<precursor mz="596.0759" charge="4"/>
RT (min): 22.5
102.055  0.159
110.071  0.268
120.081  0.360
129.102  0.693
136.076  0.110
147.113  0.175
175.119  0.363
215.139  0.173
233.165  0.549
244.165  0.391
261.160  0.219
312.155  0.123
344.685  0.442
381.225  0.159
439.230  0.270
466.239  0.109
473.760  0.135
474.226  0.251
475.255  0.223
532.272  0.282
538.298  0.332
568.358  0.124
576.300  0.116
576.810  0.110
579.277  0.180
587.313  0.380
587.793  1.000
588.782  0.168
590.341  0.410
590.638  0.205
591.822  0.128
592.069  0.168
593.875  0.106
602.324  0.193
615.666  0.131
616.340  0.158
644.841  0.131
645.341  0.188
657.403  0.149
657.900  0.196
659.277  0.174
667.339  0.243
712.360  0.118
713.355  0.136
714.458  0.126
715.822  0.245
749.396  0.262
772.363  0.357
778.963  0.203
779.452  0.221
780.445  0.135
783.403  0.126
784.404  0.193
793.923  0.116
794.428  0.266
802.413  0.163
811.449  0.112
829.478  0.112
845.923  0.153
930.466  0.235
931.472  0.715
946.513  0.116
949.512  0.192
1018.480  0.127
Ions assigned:
175.119	y(1)
439.230	y(3)
538.298	y(4)
667.339	y(5)
576.300	y(10)²⁺
644.841	y(11)²⁺
793.923	b(14)²⁺
591.822	precursor-NH3⁴⁺
794.428	precursor³⁺
102.055	immonium E
110.071	immonium H
136.076	immonium Y
592.069	precursor-NH3⁴⁺ isotope
645.341	y(11)²⁺ isotope
ID: SLRPLPDKWHGLADKEVTYR (90%)
PTMs: none
Formula: C108H169N31O30
Error: +3.9 ppm
Source protein: Lysine--tRNA ligase (lysS, B2UQ97)

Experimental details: The sample material stems from Akkermansia muciniphila ATCC BAA-835. The sample: strain: MucT (ATCC BAA-835); material: cells; medium: basal medium; treatment: vehicle control; time: 21 h. Digestion was done with trypsin. Fragmentation was carried out by HCD, with Orbitrap Exploris 480 as the instrument.